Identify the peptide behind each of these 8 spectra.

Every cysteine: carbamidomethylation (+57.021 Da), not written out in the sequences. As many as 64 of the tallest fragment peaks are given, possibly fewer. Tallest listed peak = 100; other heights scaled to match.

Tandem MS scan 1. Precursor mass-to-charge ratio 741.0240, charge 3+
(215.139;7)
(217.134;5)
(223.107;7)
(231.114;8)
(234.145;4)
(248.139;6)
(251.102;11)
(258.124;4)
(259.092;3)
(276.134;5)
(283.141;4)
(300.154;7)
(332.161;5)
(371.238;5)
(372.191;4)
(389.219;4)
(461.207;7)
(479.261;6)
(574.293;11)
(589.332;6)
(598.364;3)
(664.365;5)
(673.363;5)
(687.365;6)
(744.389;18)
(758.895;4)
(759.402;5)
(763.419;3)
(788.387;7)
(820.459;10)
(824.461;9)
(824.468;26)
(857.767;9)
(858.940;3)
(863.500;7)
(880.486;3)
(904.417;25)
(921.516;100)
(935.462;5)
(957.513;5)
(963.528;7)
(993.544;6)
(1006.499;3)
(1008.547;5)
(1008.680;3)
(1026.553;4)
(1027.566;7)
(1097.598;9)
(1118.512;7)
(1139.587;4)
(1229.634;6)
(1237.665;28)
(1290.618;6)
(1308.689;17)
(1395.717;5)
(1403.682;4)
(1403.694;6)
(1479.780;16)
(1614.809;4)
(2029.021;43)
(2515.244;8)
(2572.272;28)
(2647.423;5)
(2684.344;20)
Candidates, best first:
1) YSVVMDEISGMSPPEVQPVR picked at isotope +1 (confidence 0.90)
Modifications: none
Calculated monoisotopic mass: 2219.0602 Da
Intensity explained: 24%
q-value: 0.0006
Precursor neutral mass: 2220.050 Da (M+1 peak)
Residues whose order the peaks leave open: Y1-S2, V3-G10, P14-E15, V16-Q17, P18-R20
Assigned peaks:
| m/z | ion |
|---|---|
| 223.107 | a2 |
| 251.102 | b2 |
| 332.161 | b3-H2O |
| 371.238 | y3 |
| 598.364 | y5 |
| 824.461 | y7 |
| 921.516 | y8 |
| 1008.547 | y9 |
| 1139.587 | y10 |

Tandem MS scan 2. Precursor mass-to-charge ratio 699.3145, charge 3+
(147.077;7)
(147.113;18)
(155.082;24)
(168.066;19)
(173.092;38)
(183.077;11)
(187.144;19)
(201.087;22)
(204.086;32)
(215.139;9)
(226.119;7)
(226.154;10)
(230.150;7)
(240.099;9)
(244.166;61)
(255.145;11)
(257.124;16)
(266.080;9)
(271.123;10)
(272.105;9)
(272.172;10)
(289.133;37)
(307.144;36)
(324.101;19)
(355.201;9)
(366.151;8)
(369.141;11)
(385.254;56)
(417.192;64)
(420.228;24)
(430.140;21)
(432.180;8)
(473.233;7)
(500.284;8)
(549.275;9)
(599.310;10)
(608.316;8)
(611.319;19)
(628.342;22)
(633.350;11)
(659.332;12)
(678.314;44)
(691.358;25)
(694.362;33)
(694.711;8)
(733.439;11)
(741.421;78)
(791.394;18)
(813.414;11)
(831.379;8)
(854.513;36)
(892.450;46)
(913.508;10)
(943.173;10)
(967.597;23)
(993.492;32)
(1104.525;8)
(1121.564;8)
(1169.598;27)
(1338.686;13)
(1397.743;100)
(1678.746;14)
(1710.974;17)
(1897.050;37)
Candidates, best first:
1) CKQPGCDQQTTIEELCK picked at isotope +1 (confidence 0.99)
Modifications: only the fixed ones
Calculated monoisotopic mass: 2093.9180 Da
Intensity explained: 30%
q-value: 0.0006
Precursor neutral mass: 2094.922 Da (M+1 peak)
Residues whose order the peaks leave open: C1-K2, P4-C6, D7-Q8
Assigned peaks:
| m/z | ion |
|---|---|
| 147.113 | y1 |
| 271.123 | b2-H2O |
| 272.105 | b2-NH3 |
| 289.133 | b2 |
| 307.144 | y2 |
| 366.151 | b6++ |
| 417.192 | b3 |
| 420.228 | y3 |
| 430.140 | int. PGCD |
| 549.275 | y4 |
| 678.314 | y5 |
| 791.394 | y6 |
| 892.450 | y7 |
| 993.492 | y8 |
| 1104.525 | y9-NH3 |
| 1121.564 | y9 |
| 1678.746 | y14 |

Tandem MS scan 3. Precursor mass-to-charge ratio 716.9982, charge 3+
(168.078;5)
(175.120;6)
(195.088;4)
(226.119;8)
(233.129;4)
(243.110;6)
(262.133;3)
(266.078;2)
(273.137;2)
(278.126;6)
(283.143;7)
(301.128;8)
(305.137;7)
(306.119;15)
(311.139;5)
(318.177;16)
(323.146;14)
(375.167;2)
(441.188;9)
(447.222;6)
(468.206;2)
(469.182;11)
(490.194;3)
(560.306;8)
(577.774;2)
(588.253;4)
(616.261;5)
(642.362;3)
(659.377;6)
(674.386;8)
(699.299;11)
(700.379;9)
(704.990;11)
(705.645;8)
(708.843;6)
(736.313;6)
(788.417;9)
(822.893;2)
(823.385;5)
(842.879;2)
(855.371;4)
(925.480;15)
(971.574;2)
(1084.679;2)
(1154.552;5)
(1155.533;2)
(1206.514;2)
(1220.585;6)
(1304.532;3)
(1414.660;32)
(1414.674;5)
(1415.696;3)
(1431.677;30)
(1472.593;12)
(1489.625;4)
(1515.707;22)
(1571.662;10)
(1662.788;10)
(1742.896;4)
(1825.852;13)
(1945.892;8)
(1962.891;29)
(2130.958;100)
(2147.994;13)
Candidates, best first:
1) QGHYFTPYNDHEVLEGNK picked at isotope +1 (confidence 0.99)
Modifications: none
Calculated monoisotopic mass: 2146.9708 Da
Intensity explained: 53%
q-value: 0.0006
Precursor neutral mass: 2147.973 Da (M+1 peak)
Residues whose order the peaks leave open: Q1-G2, P7-Y8, N9-D10, G16-K18
Assigned peaks:
| m/z | ion |
|---|---|
| 168.078 | b2-H2O |
| 195.088 | int. GH |
| 283.143 | int. YF-CO |
| 305.137 | b3-H2O |
| 306.119 | b3-NH3 |
| 311.139 | int. YF |
| 318.177 | y3 |
| 323.146 | b3 |
| 375.167 | int. PYN |
| 447.222 | y4 |
| 468.206 | b4-H2O |
| 469.182 | b4-NH3 |
| 490.194 | int. PYND |
| 560.306 | y5 |
| 577.774 | y10++ |
| 616.261 | b5-NH3 |
| 659.377 | y6 |
| 736.313 | b12-H2O++ |
| 788.417 | y7 |
| 822.893 | y14-H2O++ |
| 823.385 | y14-NH3++ |
| 842.879 | b14-NH3++ |
| 925.480 | y8 |
| 1154.552 | y10 |
| 1414.660 | y12 |
| 1472.593 | b12-NH3 |
| 1489.625 | b12 |
| 1515.707 | y13 |
| 1571.662 | b13-NH3 |
| 1662.788 | y14 |
| 1825.852 | y15 |
| 1945.892 | y16-NH3 |
| 1962.891 | y16 |
| 2147.994 | precursor |

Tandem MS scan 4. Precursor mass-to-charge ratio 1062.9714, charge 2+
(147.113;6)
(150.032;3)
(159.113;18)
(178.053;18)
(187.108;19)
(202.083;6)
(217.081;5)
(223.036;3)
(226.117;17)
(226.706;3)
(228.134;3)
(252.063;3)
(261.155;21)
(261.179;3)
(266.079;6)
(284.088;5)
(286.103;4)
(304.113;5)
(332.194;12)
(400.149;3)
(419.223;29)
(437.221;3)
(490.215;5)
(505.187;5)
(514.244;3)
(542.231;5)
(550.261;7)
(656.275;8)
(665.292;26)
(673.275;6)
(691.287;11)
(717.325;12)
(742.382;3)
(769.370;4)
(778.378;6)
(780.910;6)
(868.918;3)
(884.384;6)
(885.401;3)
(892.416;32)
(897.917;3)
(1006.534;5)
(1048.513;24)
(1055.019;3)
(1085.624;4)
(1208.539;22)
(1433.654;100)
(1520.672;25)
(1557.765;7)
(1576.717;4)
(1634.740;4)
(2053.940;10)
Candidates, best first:
1) SVTDSNSPQCGVNLDMSANK picked at isotope +1 (confidence 0.99)
Modifications: only the fixed ones
Calculated monoisotopic mass: 2122.9259 Da
Intensity explained: 76%
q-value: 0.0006
Precursor neutral mass: 2123.928 Da (M+1 peak)
Residues whose order the peaks leave open: S1-V2, T3-S5, P8-Q9, G11-V12
Assigned peaks:
| m/z | ion |
|---|---|
| 147.113 | y1 |
| 159.113 | a2 |
| 187.108 | b2 |
| 202.083 | int. SN |
| 217.081 | int. TD |
| 226.117 | int. PQ |
| 228.134 | int. NL |
| 261.155 | y2 |
| 286.103 | int. TDS-H2O |
| 304.113 | int. TDS |
| 332.194 | y3 |
| 419.223 | y4 |
| 490.215 | b5 |
| 550.261 | y5 |
| 665.292 | y6 |
| 673.275 | b7-H2O |
| 691.287 | b7 |
| 717.325 | y13++ |
| 778.378 | y7 |
| 892.416 | y8 |
| 1048.513 | y10 |
| 1208.539 | y11 |
| 1433.654 | y13 |
| 1520.672 | y14 |
| 1634.740 | y15 |

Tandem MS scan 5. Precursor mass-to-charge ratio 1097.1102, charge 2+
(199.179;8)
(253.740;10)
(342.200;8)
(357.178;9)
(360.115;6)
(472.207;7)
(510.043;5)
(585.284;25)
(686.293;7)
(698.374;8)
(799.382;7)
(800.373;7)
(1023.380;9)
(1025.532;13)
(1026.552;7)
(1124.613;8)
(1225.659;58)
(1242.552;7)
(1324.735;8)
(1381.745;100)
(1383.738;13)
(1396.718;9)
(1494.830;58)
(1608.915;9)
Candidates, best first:
1) ILDQDILGVTVLLLTCSYR picked at isotope +1 (confidence 0.99)
Modifications: only the fixed ones
Calculated monoisotopic mass: 2191.1922 Da
Intensity explained: 80%
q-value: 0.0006
Precursor neutral mass: 2192.206 Da (M+1 peak)
Residues whose order the peaks leave open: I1-D3, Q4-D5, T15-R19
Assigned peaks:
| m/z | ion |
|---|---|
| 199.179 | a2 |
| 342.200 | b3 |
| 357.178 | int. LDQ |
| 472.207 | int. LDQD |
| 585.284 | b5 |
| 686.293 | y5 |
| 698.374 | b6 |
| 799.382 | y6 |
| 1025.532 | y8 |
| 1124.613 | y9 |
| 1225.659 | y10 |
| 1324.735 | y11 |
| 1381.745 | y12 |
| 1494.830 | y13 |

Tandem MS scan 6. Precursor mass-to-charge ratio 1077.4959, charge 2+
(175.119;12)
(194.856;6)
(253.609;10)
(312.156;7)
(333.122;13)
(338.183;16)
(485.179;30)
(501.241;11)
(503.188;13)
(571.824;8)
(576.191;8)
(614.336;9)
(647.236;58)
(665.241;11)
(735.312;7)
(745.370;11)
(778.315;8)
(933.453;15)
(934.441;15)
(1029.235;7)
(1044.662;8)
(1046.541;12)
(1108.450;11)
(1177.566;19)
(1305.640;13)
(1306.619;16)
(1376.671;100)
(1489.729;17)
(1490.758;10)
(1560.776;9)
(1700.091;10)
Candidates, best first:
1) [+43.0058]-AMSCTAIAQMLSTMLYYR (confidence 0.90)
Modifications: carbamylation on the N-terminus
Calculated monoisotopic mass: 2152.9778 Da
Intensity explained: 71%
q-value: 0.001
Precursor neutral mass: 2152.977 Da
Residues whose order the peaks leave open: A1-S3, C4-T5, S12-T13
Assigned peaks:
| m/z | ion |
|---|---|
| 175.119 | y1 |
| 333.122 | b3 |
| 338.183 | y2 |
| 501.241 | y3 |
| 576.191 | b5-H2O |
| 614.336 | y4 |
| 647.236 | b6-H2O |
| 665.241 | b6 |
| 745.370 | y5 |
| 778.315 | b7 |
| 933.453 | y7 |
| 1046.541 | y8 |
| 1108.450 | b10 |
| 1177.566 | y9 |
| 1305.640 | y10 |
| 1376.671 | y11 |
| 1489.729 | y12 |
| 1560.776 | y13 |

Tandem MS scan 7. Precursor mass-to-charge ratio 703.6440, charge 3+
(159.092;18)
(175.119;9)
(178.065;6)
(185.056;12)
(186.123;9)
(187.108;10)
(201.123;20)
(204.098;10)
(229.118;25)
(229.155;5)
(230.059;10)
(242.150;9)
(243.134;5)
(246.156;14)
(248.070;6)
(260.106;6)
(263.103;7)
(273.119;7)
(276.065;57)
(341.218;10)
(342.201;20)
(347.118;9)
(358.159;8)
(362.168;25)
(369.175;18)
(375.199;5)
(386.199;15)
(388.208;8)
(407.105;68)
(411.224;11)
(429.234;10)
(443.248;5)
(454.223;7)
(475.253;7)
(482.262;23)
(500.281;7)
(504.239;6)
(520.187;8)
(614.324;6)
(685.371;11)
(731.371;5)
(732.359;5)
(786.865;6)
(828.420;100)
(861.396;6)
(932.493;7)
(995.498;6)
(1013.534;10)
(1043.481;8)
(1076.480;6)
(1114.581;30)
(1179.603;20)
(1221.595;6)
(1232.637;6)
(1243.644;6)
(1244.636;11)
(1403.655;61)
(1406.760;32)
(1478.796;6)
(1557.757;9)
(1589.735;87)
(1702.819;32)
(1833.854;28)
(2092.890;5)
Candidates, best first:
1) CDMLWCETGKPNIEEAR (confidence 0.99)
Modifications: only the fixed ones
Calculated monoisotopic mass: 2107.9125 Da
Intensity explained: 56%
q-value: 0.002
Precursor neutral mass: 2107.910 Da
Cleavage: one end was not made by the enzyme
Residues whose order the peaks leave open: C1-D2, C6-E7, G9-K10, N12-I13
Assigned peaks:
| m/z | ion |
|---|---|
| 159.092 | imm(W) |
| 175.119 | y1 |
| 186.123 | int. GK |
| 243.134 | int. IE |
| 246.156 | y2 |
| 248.070 | a2 |
| 276.065 | b2 |
| 347.118 | int. WC |
| 375.199 | y3 |
| 407.105 | b3 |
| 504.239 | y4 |
| 520.187 | b4 |
| 731.371 | y6 |
| 786.865 | y13-NH3++ |
| 828.420 | y7 |
| 1013.534 | y9 |
| 1114.581 | y10 |
| 1403.655 | y12 |
| 1589.735 | y13 |
| 1702.819 | y14 |
| 1833.854 | y15 |

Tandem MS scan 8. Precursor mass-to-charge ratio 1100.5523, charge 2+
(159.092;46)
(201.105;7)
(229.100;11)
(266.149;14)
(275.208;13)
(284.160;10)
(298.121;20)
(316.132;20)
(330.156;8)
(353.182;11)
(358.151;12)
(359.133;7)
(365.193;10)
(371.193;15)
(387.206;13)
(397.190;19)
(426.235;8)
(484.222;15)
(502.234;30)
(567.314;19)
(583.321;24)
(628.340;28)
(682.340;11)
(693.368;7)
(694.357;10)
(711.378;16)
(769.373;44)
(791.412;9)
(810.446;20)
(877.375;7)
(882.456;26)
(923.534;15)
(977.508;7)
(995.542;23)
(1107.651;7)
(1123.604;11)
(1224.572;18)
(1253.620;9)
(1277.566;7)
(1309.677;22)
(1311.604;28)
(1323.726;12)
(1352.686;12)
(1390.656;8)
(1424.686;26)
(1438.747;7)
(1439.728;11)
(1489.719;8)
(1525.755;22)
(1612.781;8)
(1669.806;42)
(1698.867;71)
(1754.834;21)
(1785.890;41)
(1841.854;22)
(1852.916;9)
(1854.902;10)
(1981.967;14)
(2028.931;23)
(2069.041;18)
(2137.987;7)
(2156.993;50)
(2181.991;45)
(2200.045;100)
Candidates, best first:
1) MPSVSPYDSEALLVQHVQSL (confidence 0.99)
Modifications: none
Calculated monoisotopic mass: 2199.0882 Da
Intensity explained: 38%
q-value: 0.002
Precursor neutral mass: 2199.090 Da
Cleavage: one end was not made by the enzyme
Residues whose order the peaks leave open: M1-P2, P6-Y7, S9-E10, A11-L12, V17-Q18, S19-L20
Assigned peaks:
| m/z | ion |
|---|---|
| 201.105 | a2 |
| 229.100 | b2 |
| 266.149 | int. PSV-H2O |
| 284.160 | int. PSV |
| 298.121 | b3-H2O |
| 316.132 | b3 |
| 365.193 | int. VQH |
| 371.193 | int. PSVS |
| 397.190 | b4-H2O |
| 484.222 | b5-H2O |
| 502.234 | b5 |
| 583.321 | y5 |
| 693.368 | y6-H2O |
| 694.357 | y6-NH3 |
| 711.378 | y6 |
| 810.446 | y7 |
| 877.375 | b8 |
| 923.534 | y8 |
| 977.508 | y18-H2O++ |
| 1107.651 | y10 |
| 1277.566 | b12 |
| 1323.726 | y12 |
| 1390.656 | b13 |
| 1438.747 | y13 |
| 1489.719 | b14 |
| 1698.867 | y15 |
| 1754.834 | b16 |
| 1785.890 | y16 |
| 1981.967 | b18 |

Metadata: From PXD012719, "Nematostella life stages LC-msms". Biological source: Nematostella vectensis. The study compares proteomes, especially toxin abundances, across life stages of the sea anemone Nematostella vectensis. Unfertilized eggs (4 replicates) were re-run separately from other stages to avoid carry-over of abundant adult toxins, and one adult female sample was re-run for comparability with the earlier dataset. Digestion enzyme: trypsin. The peptides were measured on Q Exactive. Fragment m/z values are singly charged equivalents where a charge could be assigned, and as recorded otherwise.